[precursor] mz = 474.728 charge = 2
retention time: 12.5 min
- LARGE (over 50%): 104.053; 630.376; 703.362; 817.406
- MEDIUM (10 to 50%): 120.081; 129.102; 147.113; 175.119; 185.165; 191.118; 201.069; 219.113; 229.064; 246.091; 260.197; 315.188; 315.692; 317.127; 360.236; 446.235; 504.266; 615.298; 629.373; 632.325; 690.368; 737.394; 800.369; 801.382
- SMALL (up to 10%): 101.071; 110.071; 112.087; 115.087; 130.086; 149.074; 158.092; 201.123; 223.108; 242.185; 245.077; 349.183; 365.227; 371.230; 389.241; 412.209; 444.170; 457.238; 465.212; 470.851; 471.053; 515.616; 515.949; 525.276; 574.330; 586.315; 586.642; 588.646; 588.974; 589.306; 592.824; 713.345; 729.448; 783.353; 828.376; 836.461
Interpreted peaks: 147.11: y1+ +K, 260.20: y2+ +L, 389.24: y3+ +E, 504.27: y4+ +D, 632.33: y5+ +Q, 703.36: y6+ +A, 817.41: y7+ +N, 246.09: b2+ +MN, 317.13: b3+ +A, 129.10: y1-H2O+, 130.09: y1-NH3+, 242.19: y2-H2O+, 371.23: y3-H2O+, 615.30: y5-NH3+, 229.06: b2-NH3+, 245.08: int DE, 444.17: int AQDE, 101.07: Imm-Q, 104.05: Imm-M
Candidates:
  MNAQDELK	confident, 99%
PTMs: none
Theoretical neutral mass: 947.4382 Da
Intensity explained: 43%
Observed mass: 947.441 Da
Residues the ladder does not order: none

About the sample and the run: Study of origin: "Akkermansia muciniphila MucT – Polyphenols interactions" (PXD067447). The sample under study is from Akkermansia muciniphila ATCC BAA-835. Sample details: strain: MucT (ATCC BAA-835); material: cells; medium: basal medium; treatment: vehicle control; time: 12 h. Digestion: trypsin. Setup: Orbitrap Exploris 480, HCD.